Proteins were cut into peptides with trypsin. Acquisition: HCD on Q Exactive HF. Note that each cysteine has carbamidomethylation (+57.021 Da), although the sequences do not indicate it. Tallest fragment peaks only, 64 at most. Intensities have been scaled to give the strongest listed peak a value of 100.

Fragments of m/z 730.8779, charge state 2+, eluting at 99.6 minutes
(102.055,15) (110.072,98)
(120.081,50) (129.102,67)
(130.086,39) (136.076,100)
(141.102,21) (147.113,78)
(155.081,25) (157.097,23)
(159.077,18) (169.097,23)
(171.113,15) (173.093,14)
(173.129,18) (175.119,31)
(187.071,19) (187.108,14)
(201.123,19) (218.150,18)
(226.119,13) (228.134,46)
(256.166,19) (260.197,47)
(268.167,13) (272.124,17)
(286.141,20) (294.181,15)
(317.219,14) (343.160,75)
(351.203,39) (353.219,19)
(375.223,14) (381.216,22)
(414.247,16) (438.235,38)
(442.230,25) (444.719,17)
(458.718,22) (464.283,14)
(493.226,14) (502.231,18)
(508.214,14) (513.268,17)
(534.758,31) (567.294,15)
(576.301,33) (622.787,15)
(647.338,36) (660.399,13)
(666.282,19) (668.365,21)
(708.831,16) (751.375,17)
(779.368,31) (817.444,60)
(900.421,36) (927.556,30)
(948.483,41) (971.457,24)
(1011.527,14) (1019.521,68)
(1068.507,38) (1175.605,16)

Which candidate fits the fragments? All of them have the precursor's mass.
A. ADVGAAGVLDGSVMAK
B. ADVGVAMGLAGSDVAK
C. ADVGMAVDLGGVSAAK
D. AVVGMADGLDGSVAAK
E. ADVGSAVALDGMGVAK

B, namely ADVGVAMGLAGSDVAK.

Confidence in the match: 99%
What each peak is: y1 at 147.113 | b4 at 343.160 | y11 at 1019.521 | y1-H2O at 129.102 | y9 at 817.444 | int GVA at 228.134 | y10 at 948.483 | y1-NH3 at 130.086 | y7 at 647.338 | y6 at 576.301 | b5 at 442.230 | b3 at 286.141 | b2 at 187.071 | y2-NH3 at 201.123 | int VGV at 256.166 | y2 at 218.150 | a2 at 159.077 | b6 at 513.268 | int DVG at 272.124 | y13 at 1175.605 | y3 at 317.219